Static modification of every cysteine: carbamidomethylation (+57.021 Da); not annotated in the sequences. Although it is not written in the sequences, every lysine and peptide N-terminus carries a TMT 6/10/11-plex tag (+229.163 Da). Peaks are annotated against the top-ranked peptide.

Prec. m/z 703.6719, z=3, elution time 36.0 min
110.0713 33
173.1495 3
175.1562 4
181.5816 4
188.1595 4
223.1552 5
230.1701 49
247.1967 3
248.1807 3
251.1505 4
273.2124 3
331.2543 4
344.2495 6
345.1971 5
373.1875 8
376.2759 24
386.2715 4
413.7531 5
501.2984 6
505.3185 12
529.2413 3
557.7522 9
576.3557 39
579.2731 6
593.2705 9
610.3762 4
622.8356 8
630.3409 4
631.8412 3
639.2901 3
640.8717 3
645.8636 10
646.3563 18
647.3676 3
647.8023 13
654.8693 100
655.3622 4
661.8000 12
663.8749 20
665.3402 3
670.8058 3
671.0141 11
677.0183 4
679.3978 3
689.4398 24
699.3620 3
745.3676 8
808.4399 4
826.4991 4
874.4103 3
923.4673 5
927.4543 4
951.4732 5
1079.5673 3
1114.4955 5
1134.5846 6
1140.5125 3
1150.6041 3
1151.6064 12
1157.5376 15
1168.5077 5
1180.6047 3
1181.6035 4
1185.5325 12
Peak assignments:
y1 376.2759
y2 505.3185
y3 576.3557
y4 689.4398
y5 826.4991
y5^2+ 413.7531
b1 345.1971
b2 501.2984
b2^2+ 251.1505
b3 630.3409
b4 745.3676
b4^2+ 373.1875
b5 874.4103
b7-H3PO4^2+ 529.2413
b8-H3PO4 1114.4955
b8-H3PO4^2+ 557.7522
b9-H3PO4 1185.5325
b9-H3PO4^2+ 593.2705
b10-H3PO4^2+ 661.8000
prec-H3PO4^3+ 671.0141
imm. H 110.0713
intact tag 230.1701
Candidate: DREDES[Phospho]NGAHLAEK (0.99)
Modifications: phosphorylation on S6
Chemical formula: C78[13C]8H140N23[15N]2O34P
Error: -0.1 ppm
Intensity explained: 47%
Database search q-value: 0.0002
Protein: COPI associated protein (PF3D7_1409400, Q8IM01)
Location: 13-26
Precursor neutral mass: 2107.994 Da

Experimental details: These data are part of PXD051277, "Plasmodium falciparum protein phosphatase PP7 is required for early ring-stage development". Species of origin: Plasmodium falciparum 3D7. Experimental condition: strain: 3D7 DiCre PP7-HA:loxP; material: schizonts (saponin-lysed parasite pellet); medium: RPMI 1640 with Albumax II in human erythrocytes; extract: SMOAC phosphopeptide enrichment, basic reversed-phase fractionation; tmt channels: vehicle (DMSO) vs rapamycin-induced PP7 disruption, 5 each; fraction: fraction 4. The protease used was trypsin. The fragmentation method was HCD, and the measurements were made on Orbitrap Eclipse.